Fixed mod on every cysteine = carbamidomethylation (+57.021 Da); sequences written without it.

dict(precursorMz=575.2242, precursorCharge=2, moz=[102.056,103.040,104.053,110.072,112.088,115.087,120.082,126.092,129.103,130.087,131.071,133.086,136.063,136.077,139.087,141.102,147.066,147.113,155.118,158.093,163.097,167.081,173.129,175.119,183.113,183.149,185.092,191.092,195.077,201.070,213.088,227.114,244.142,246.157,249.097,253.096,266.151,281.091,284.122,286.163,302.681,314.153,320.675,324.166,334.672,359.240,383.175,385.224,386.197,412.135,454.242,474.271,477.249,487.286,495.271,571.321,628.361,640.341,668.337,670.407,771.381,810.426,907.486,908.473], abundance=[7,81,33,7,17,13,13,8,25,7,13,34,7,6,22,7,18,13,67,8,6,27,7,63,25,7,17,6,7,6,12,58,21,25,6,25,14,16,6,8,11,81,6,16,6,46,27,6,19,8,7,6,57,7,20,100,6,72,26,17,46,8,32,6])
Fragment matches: 175.12: y1+ +R; 246.16: y2+ +A; 359.24: y3+ +I; 474.27: y4+ +D; 571.32: y5+ +P; 286.16: y5++; 281.09: b2+ +S[Phospho]L; 412.14: b3+ +M; 158.09: y1-NH3+; 640.34: y6-H3PO4+; 320.68: y6-H3PO4++; 771.38: y7-H3PO4+; 386.20: y7-H3PO4++; 183.11: b2-H3PO4+; 314.15: b3-H3PO4+; 253.10: a2+; 185.09: internal PD-CO; 213.09: internal PD; 104.05: immonium M; 112.09: immonium R-NH3
Ranking:
#1 S[Phospho]LMS[Phospho]PDIAR (very strong)
Molecular formula: C41H74N12O20P2S
Theoretical neutral mass: 1148.4338 Da
Order not shown by the fragments: S1-L2

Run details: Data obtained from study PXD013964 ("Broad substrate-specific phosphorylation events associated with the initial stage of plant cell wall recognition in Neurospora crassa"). Species: Neurospora crassa. Digest: trypsin. The instrument was Q Exactive.